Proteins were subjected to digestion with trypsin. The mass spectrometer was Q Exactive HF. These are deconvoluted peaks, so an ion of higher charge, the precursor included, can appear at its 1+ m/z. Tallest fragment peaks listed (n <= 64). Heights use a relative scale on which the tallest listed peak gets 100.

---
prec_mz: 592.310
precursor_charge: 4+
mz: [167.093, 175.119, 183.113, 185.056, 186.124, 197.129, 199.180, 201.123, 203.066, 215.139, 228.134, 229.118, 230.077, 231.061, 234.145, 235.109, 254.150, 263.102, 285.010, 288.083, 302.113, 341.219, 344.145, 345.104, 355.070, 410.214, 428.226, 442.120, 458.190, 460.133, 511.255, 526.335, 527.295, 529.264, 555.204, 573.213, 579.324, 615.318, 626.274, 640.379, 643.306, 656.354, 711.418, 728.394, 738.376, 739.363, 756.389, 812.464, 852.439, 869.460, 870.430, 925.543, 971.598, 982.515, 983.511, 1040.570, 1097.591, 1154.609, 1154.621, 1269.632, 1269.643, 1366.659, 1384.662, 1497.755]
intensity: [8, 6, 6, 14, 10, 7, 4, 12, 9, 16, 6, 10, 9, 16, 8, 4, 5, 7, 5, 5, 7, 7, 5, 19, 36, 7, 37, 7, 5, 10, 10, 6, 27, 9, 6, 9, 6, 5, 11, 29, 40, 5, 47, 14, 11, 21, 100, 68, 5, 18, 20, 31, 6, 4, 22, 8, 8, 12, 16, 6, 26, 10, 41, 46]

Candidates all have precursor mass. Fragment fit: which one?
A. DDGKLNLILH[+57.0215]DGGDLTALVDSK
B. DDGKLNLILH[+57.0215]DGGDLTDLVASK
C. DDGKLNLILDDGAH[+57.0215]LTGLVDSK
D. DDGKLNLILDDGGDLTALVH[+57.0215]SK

DDGKLNLILDDGGDLTALVH[+57.0215]SK, option D. Match counts for b and y ions: 9 for A, 9 for B, 13 for C and 19 for D.

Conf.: 90%
Marked peaks: 186.124 internal-GK, 197.129 internal-LT-H2O, 201.123 internal-LD-CO, 203.066 a2, 215.139 internal-LT, 228.134 internal-LN, 229.118 internal-LD, 230.077 internal-DGG, 231.061 b2, 234.145 y2, 288.083 b3, 341.219 internal-LNL, 344.145 internal-LDD, 345.104 internal-DDGG, 410.214 y3-H2O, 428.226 y3, 511.255 b5-H2O, 527.295 y4, 529.264 b5, 626.274 b6-NH3, 640.379 y5, 643.306 b6, 711.418 y6, 728.394 a7, 738.376 b7-H2O, 739.363 b7-NH3, 756.389 b7, 812.464 y7, 925.543 y8, 1040.570 y9, 1097.591 b10, 1154.621 y11, 1269.632 b12, 1269.643 y12, 1366.659 y13-H2O, 1384.662 y13, 1497.755 y14